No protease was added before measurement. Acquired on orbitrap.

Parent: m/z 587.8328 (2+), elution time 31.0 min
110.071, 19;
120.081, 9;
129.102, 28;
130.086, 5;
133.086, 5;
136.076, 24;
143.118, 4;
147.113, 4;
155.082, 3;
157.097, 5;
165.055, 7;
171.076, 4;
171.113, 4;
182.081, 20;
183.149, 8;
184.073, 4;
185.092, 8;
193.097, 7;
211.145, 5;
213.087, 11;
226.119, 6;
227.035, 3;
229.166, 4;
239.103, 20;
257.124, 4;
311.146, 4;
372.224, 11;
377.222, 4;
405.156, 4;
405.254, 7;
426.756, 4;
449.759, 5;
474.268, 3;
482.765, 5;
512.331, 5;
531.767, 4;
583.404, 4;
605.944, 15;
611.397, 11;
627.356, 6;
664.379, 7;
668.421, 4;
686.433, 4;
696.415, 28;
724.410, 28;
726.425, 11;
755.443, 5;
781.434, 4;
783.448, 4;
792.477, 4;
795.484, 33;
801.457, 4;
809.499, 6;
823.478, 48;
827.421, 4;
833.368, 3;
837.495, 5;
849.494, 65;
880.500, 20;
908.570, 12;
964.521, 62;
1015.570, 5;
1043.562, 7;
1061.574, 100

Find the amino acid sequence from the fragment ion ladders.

Converting the precursor at m/z 587.8328 (2+) to neutral mass gives 1173.651 Da.

y ladder, starting at 19.018 for water plus a proton, read from the C-terminus:
y1 182.081: +163.063 = Y
y2 239.103: +57.022 = G
y ion 664.379: +425.276 = residues left unassigned
y ion 792.477: +128.098 = K
y ion 849.494: +57.017 = G
y ion 964.521: +115.027 = D
y ion 1061.574: +97.053 = P
Remainder from the last y ion to MH+: 113.08 = L/I

b ions, from the N-terminus, starting at a proton (1.007):
b2 211.145: +210.138 = a gap that could be L/I + P
b ion 837.495: +626.350 = residues left unassigned
Subtract the last b ion from the whole peptide (MH+, less water): 319.15 = a gap that could be R + Y

The complement of y 664.379 lies 326.21 from b 837.495: residues left unassigned
The complement of y 239.103 lies 99.07 from b 837.495: V

From these steps alone: LPDGK[gap 326.21]VGY. Leu and Ile weigh the same, so both are written L.

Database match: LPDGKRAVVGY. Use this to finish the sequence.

326.21 Da is RAV, whose residues add up to 326.207.
Its calculated mass is 1173.651 Da, and the precursor gives 1173.651.

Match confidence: high
Peak assignments: 129.102 -> int VG-CO | 136.076 -> imm Y | 143.118 -> int AV-CO | 157.097 -> int VG | 171.113 -> int AV | 182.081 -> y1 | 183.149 -> a2 | 185.092 -> int PD-CO | 211.145 -> b2 | 213.087 -> int PD | 239.103 -> y2 | 482.765 -> y9^2 | 664.379 -> y6 | 792.477 -> y7 | 809.499 -> a8 | 837.495 -> b8 | 849.494 -> y8 | 964.521 -> y9 | 1043.562 -> y10-H2O | 1061.574 -> y10